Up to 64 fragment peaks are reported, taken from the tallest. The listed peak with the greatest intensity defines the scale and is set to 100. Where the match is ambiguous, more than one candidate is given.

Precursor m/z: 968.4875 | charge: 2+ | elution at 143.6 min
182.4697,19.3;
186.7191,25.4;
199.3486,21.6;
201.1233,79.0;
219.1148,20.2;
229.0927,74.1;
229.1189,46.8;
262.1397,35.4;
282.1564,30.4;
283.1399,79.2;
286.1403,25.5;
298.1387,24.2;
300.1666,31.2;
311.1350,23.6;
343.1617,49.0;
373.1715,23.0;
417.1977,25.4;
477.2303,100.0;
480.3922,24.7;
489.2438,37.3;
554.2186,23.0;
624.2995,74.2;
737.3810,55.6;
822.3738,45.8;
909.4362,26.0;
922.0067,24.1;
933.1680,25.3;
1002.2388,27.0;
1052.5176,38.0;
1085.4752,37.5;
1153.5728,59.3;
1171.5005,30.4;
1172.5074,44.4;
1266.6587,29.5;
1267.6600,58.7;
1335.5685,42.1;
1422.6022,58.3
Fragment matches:
y(2)	262.1397
y(4)	477.2303
y(5)	624.2995
y(6)	737.3810
y(9)	1052.5176
y(10)	1153.5728
y(11)	1266.6587
b(3)	229.0927
y(3)-NH3	373.1715
b(4)-NH3	311.1350
b(6)-NH3	554.2186
internal VQD	343.1617
internal TSEV	417.1977
Ranking:
  GNGVQDVLTSEVLFSQDK (90%)
Mods: none
Mass error: +1.0 ppm
Backbone bonds with an ion: 8 of 17
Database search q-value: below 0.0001
Precursor neutral mass: 1934.960 Da
Order not fixed by the main ion series: G1-G3, V4-V7, S10-V12, S15-Q16, D17-K18

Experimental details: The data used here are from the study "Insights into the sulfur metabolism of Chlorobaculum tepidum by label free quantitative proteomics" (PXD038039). Sample: Chlorobaculum tepidum TLS. Protein digestion was performed with trypsin. Ions fragmented via HCD.